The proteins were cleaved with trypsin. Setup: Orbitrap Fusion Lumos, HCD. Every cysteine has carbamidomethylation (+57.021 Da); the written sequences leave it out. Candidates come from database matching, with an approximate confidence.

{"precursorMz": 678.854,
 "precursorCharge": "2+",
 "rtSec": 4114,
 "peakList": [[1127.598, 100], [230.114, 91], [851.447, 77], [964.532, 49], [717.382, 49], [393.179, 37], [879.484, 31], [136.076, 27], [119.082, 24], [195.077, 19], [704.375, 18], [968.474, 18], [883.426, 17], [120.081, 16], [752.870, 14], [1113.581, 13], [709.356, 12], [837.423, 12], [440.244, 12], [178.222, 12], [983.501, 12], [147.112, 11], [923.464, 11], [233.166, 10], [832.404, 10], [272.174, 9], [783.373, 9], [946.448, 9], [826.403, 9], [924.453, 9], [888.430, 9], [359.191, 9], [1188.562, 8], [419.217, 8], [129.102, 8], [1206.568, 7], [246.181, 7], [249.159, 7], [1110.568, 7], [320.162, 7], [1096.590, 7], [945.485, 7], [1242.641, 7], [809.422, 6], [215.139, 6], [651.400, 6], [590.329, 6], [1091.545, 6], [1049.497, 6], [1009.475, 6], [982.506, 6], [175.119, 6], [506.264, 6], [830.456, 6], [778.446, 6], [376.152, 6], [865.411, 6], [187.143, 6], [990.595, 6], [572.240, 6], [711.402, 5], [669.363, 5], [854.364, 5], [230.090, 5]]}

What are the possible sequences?
TQYIFNNMVVK - 99%

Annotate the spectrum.
120.081 [immonium F] | 129.102 [y1-H2O] | 136.076 [immonium Y] | 147.112 [y1] | 230.114 [b2] | 246.181 [y2] | 376.152 [b3-NH3] | 393.179 [b3] | 506.264 [b4] | 590.329 [y5] | 704.375 [y6] | 851.447 [y7] | 964.532 [y8] | 1110.568 [y9-NH3] | 1127.598 [y9]

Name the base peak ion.
The ion observed at m/z 1127.598 is y9. It represents the last 9 residues (YIFNNMVVK), charge 1+.

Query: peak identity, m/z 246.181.
mz=246.181; ion=y2; description=the last 2 residues (VK), charge 1+

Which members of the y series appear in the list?
y1, y2, y5, y6, y7, y8 and y9.

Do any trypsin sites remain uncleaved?
None were missed.